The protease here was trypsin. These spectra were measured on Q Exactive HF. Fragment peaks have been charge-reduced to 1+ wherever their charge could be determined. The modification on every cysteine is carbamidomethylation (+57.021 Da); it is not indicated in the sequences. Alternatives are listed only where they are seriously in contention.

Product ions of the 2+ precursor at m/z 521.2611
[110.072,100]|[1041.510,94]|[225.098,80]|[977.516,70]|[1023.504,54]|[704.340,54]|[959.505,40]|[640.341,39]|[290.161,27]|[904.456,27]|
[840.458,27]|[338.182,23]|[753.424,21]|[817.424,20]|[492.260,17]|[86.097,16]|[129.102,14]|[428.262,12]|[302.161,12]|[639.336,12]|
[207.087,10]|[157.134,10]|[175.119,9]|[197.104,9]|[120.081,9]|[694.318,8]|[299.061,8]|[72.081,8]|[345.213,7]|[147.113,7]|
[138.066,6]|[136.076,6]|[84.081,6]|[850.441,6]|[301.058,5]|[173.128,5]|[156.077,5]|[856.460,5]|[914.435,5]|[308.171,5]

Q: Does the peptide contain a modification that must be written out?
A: Yes. The peptide carries the following: oxidation on M8.

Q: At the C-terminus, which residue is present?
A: That is arginine (R).

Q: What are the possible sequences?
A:
#1 HSLPDGLM(+15.99)R 0.99

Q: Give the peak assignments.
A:
  110.072 H immonium
  1041.510 prec
  225.098 b2
  704.340 y6
  640.341 y6-CH4SO
  904.456 y8
  840.458 y8-CH4SO
  338.182 b3
  753.424 y7-CH4SO
  817.424 y7
  492.260 y4
  86.097 L/I immonium
  428.262 y4-CH4SO
  207.087 b2-H2O
  175.119 y1
  197.104 a2

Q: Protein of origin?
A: Adenosylhomocysteinase 1 (SAHH1, O23255), residues 246 to 254; the same sequence is also encoded elsewhere (other genes: 4).